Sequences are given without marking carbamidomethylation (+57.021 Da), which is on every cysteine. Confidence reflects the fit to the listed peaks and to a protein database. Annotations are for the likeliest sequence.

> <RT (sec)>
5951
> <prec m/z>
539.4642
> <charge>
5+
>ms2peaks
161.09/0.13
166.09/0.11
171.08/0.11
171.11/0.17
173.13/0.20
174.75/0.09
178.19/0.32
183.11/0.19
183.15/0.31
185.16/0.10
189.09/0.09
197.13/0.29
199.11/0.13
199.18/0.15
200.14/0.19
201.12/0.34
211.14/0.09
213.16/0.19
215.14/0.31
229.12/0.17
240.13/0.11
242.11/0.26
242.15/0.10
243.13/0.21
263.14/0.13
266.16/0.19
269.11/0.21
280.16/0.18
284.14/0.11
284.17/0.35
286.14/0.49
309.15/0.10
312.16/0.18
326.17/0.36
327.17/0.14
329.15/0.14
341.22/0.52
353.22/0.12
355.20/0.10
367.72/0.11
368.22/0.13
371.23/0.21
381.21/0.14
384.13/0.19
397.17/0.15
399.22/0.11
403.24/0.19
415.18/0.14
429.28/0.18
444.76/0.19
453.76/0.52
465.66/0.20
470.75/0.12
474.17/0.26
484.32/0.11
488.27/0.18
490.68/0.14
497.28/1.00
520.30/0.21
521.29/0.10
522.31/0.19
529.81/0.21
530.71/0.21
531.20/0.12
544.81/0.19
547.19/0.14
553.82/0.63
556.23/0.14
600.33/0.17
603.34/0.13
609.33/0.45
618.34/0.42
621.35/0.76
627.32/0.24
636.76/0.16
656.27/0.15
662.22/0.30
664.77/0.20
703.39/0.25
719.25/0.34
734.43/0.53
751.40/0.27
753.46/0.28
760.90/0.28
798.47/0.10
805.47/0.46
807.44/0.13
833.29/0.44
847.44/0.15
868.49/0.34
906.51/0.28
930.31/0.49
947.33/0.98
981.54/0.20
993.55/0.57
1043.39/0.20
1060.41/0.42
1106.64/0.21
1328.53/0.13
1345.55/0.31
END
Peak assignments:
- 284.17: y2
- 520.30: y4
- 621.35: y5
- 734.43: y6
- 367.72: y6++
- 805.47: y7
- 403.24: y7++
- 906.51: y8
- 453.76: y8++
- 993.55: y9
- 497.28: y9++
- 1106.64: y10
- 553.82: y10++
- 618.34: y11++
- 703.39: y13++
- 760.90: y14++
- 269.11: b2
- 384.13: b3
- 547.19: b4
- 662.22: b5
- 719.25: b6
- 833.29: b7
- 947.33: b8
- 474.17: b8++
- 1060.41: b9
- 530.71: b9++
- 1345.55: b12
- 266.16: y2-H2O
- 603.34: y5-H2O
- 444.76: y8-H2O++
- 488.27: y9-H2O++
- 544.81: y10-H2O++
- 609.33: y11-H2O++
- 930.31: b8-NH3
- 465.66: b8-NH3++
- 1043.39: b9-NH3
- 1328.53: b12-NH3
- 664.77: b12-NH3++
- 161.09: internal-ST-CO
- 171.08: internal-ST-H2O
- 171.11: internal-GL
- 173.13: internal-LS-CO
- 183.11: internal-LS-H2O
- 189.09: internal-ST
- 197.13: internal-IT-H2O
- 201.12: internal-LS
- 215.14: internal-IT
- 229.12: internal-LD
- 243.13: internal-LE
- 286.14: internal-LDG
- 341.22: internal-NLL
- 415.18: internal-DGLE
Leading candidate: MHDYDGNNLLDGLELSTAITHVHK, probability 0.99
PTMs: none | Elemental formula: C116H181N33O39S | Monoisotopic mass: 2692.2915 Da | Explained intensity: 67% | Backbone bonds with an ion: 20 of 23 | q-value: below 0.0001 | Organism: Homo sapiens | Order not shown by the fragments: M1-H2, H21-V22, H23-K24

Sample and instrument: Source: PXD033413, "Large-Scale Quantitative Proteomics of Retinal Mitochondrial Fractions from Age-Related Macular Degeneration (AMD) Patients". The specimen is from Homo sapiens. Sample conditions: material: retinal pigment epithelium, organelle-enriched fraction; clinical group: early AMD (Minnesota Grading System stage 2). Proteins were proteolysed with trypsin. The measurements were made on Orbitrap Fusion Lumos.